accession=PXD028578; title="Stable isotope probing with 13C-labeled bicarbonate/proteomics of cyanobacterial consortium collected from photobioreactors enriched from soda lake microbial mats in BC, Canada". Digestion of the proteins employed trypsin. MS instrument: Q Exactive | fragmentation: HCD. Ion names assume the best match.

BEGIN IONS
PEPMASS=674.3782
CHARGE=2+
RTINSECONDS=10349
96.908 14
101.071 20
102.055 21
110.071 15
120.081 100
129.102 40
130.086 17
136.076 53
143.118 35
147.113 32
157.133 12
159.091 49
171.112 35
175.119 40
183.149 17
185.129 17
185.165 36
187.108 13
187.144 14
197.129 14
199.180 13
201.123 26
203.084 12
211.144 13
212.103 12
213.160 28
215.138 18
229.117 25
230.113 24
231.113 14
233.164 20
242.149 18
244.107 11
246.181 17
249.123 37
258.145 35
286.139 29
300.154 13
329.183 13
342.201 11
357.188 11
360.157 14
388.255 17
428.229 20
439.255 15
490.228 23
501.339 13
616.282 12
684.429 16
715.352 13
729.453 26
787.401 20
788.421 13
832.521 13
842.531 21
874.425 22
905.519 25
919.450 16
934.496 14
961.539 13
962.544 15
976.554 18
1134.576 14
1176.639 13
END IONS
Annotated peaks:
- imm. Q, 101.071
- a1, 102.055
- imm. F, 120.081
- y1-H2O, 129.102
- y1-NH3, 130.086
- y1, 147.113
- int AAV, 242.149
- y2, 246.181
- a2, 249.123
- int LDI, 342.201
- b3-H2O, 360.157
- y4, 388.255
- y5, 501.339
- y7, 729.453
- y8, 842.531
Candidates:
  EFTQLDIIAAVK, very high
Calculated monoisotopic mass: 1346.7446 Da | Error: -2.0 ppm | Intensity explained: 29%